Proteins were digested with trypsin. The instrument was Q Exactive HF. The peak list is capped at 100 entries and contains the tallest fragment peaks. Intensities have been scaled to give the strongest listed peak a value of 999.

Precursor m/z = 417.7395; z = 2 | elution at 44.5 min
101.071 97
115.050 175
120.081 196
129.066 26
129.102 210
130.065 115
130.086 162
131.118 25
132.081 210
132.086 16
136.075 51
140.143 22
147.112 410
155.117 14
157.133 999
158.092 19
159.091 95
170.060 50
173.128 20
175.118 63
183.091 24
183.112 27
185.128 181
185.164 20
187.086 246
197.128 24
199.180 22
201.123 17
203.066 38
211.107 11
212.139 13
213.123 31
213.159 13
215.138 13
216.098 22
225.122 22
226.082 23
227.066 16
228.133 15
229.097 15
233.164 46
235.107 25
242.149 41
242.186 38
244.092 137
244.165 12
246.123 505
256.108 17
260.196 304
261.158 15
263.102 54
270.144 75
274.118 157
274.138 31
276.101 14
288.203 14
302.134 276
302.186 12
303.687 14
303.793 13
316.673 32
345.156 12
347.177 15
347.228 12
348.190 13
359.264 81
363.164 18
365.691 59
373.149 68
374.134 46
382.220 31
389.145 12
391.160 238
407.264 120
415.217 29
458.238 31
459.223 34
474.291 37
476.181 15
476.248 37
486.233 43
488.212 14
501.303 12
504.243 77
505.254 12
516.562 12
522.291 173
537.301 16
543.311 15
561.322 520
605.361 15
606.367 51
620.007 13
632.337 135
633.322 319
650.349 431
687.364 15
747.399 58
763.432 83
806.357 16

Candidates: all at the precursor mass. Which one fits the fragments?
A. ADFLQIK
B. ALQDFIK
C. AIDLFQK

B; ALQDFIK.

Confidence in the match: very high, 99%
Assignments:
immonium Q: 101.071
immonium F: 120.081
y1-H2O: 129.102
y1-NH3: 130.086
y1: 147.112
a2: 157.133
b2: 185.128
internal QD-CO: 216.098
internal FI-CO: 233.164
internal DF-CO: 235.107
internal LQ: 242.149
y2-H2O: 242.186
internal QD: 244.092
y2: 260.196
internal FI: 261.158
internal DF: 263.102
y5-H2O(2+): 316.673
y6(2+): 382.220
internal QDF: 391.160
y3: 407.264
internal LQDF: 504.243
y4: 522.291
y5-H2O: 632.337
y5-NH3: 633.322
y5: 650.349
y6: 763.432